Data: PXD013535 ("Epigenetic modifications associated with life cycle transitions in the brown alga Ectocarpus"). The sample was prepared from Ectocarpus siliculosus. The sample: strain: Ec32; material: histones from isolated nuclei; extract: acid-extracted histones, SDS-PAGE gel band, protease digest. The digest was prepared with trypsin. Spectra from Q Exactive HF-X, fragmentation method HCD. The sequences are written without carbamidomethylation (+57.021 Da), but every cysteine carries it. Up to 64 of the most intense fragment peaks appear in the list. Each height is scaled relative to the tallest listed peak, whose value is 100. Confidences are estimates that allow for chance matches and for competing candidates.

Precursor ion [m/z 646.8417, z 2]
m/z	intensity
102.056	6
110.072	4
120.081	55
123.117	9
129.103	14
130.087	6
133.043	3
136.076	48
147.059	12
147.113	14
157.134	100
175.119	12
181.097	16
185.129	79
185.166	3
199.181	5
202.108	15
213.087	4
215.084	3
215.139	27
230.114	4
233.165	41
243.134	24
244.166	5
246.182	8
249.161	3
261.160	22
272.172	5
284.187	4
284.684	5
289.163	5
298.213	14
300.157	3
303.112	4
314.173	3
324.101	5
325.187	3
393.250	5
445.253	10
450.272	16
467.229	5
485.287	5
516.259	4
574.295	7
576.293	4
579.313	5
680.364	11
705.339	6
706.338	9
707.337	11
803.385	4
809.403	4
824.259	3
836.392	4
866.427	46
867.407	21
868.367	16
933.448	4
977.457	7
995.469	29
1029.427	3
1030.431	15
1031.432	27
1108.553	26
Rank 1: AILEGETEGFVK - confident, 99%
Modified residues: none
Formula: C58H93N13O20
Error: +2.2 ppm
Source protein: Mercuric reductase A (Esi_0098_0083, D7G9I3)
Residues: 306-317
Species: Ectocarpus siliculosus
Observed mass: 1291.669 Da
Annotation: {"y1": 147.11, "y2": 246.18, "y3": 393.25, "y4": 450.27, "y5": 579.31, "y6": 680.36, "y7": 809.40, "y8": 866.43, "y9": 995.47, "y10": 1108.55, "b2": 185.13, "b3": 298.21, "y1-18": 129.10, "y1-17": 130.09, "y9-18": 977.46, "a2": 157.13, "internal LE-28": 215.14, "internal LE": 243.13, "internal LEG": 300.16, "Imm-E": 102.06, "Imm-F": 120.08}